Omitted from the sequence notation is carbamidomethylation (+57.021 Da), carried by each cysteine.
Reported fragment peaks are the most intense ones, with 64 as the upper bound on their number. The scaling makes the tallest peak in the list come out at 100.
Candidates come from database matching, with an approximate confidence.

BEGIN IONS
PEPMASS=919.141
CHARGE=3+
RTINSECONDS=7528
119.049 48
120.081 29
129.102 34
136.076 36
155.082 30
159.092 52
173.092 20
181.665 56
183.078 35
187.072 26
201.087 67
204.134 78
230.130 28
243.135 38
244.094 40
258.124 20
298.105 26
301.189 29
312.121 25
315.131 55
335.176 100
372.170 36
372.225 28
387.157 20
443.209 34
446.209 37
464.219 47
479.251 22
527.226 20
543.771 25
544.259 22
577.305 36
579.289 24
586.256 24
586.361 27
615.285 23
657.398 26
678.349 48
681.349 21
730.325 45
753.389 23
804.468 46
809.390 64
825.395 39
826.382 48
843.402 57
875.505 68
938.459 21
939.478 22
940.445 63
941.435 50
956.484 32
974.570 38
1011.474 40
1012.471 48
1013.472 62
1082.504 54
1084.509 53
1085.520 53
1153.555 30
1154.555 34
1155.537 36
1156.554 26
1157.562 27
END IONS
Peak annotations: y3 = 301.189 | y4 = 372.225 | y6 = 586.361 | y7 = 657.398 | y8 = 804.468 | y9 = 875.505 | y10 = 974.570 | y1-H2O = 129.102 | imm. F = 120.081 | imm. Y = 136.076
Ranking:
1. ALGDLGPVIYNMYGSTEVAFATIAGPK [90%]
Mods: none
Chemical formula: C126H195N29O38S
Calculated mass: 2754.3939 Da
Matched intensity: 15%
Protein match: Long-chain-fatty-acid--CoA ligase FadD13 (fadD2, P95227)
Organism: Mycobacterium tuberculosis
Observed mass: 2754.401 Da
Order taken from the database: A1-E17, T22-I23, G25-K27
Probably co-isolated: WANATADLLEAEADQAAAMMTLEMGK [z=3] - y2 = 204.134 | b2 = 258.124 | y3 = 335.176 | b3 = 372.170 | b4 = 443.209 | y4 = 464.219 | b5 = 544.259 | y5 = 577.305 | b7 = 730.325 | b8 = 843.402 | y9 = 1011.474 | y11 = 1153.555

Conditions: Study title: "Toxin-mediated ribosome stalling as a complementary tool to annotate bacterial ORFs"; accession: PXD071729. This sample is of Mycobacterium tuberculosis H37Rv origin. Enzyme: trypsin. Source instrument: Orbitrap Eclipse.